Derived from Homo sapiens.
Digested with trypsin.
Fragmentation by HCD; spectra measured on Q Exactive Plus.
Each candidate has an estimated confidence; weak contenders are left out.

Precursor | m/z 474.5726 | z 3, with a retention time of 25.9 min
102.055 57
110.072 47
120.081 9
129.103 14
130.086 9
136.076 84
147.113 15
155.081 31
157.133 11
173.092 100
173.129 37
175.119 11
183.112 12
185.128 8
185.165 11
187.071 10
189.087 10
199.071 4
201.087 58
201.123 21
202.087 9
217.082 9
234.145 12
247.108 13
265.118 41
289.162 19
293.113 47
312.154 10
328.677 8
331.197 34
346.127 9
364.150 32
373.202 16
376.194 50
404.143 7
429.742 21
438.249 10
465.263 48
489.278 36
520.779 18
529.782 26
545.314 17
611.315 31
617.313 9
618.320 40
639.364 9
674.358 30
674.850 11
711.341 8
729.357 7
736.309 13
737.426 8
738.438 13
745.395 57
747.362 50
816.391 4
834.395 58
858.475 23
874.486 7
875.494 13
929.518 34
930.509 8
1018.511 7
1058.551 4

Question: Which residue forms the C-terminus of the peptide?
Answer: Lysine, K.

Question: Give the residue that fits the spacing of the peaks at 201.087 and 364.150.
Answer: The residue matching the gap of 163.063 is tyrosine (Y), residue mass 163.063.

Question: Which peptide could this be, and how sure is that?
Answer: AEYEALAEQNRK (99%)

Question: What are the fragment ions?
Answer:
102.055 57 imm(E)
110.072 47 n/a
120.081 9 n/a
129.103 14 y(1)-H2O
130.086 9 y(1)-NH3
136.076 84 imm(Y)
147.113 15 y(1)
155.081 31 n/a
157.133 11 int AL-CO
173.092 100 a(2)
173.129 37 n/a
175.119 11 n/a
183.112 12 n/a
185.128 8 int AL
185.165 11 n/a
187.071 10 n/a
189.087 10 n/a
199.071 4 n/a
201.087 58 b(2)
201.123 21 n/a
202.087 9 n/a
217.082 9 n/a
234.145 12 n/a
247.108 13 n/a
265.118 41 int EY-CO
289.162 19 n/a
293.113 47 int EY
312.154 10 n/a
328.677 8 y(5)-H2O^2+
331.197 34 n/a
346.127 9 n/a
364.150 32 b(3)
373.202 16 y(6)^2+
376.194 50 n/a
404.143 7 n/a
429.742 21 y(7)^2+
438.249 10 n/a
465.263 48 y(8)^2+
489.278 36 n/a
520.779 18 y(9)-H2O^2+
529.782 26 y(9)^2+
545.314 17 y(4)
611.315 31 y(10)^2+
617.313 9 n/a
618.320 40 n/a
639.364 9 n/a
674.358 30 y(5)
674.850 11 n/a
711.341 8 n/a
729.357 7 n/a
736.309 13 n/a
737.426 8 n/a
738.438 13 n/a
745.395 57 y(6)
747.362 50 n/a
816.391 4 n/a
834.395 58 n/a
858.475 23 y(7)
874.486 7 n/a
875.494 13 n/a
929.518 34 y(8)
930.509 8 n/a
1018.511 7 n/a
1058.551 4 y(9)

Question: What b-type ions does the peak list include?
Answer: b2 and b3.

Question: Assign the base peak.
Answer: That peak, m/z 173.092, is a(2): the first 2 residues (AE), charge 1+, minus CO.